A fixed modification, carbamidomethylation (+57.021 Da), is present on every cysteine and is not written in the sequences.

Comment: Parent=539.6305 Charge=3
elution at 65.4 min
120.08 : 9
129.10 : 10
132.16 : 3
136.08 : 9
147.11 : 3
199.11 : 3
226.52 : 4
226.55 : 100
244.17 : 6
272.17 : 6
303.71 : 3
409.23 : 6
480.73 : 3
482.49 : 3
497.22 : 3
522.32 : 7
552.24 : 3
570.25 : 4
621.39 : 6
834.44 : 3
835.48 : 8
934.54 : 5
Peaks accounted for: y7 835.48, y4 522.32, y3 409.23, y2 272.17, y5 621.39, y8 934.54, b6 570.25, b6-H2O 552.24, b2 199.11
Possible identities:
1. TPGADQIVDVVIHPR	0.99
Modifications: none | Elemental formula: C71H117N21O22 | Precursor mass error: +0.9 ppm | Bonds covered: 8 of 14 | Protein: Lethal giant larvae (Lgl)-like C-terminal domain-containing protein (FOMPIDRAFT_1028166, S8EFK2) | Location: 28-42 | Stretches of unproven order: T1-P2, G3-Q6, D9-V10, P14-R15

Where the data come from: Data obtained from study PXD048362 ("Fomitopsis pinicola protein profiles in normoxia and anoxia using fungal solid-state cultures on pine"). Taxonomy: Fomitopsis pinicola. Proteolytic enzyme: trypsin. Note that the instrument was Orbitrap Exploris 480.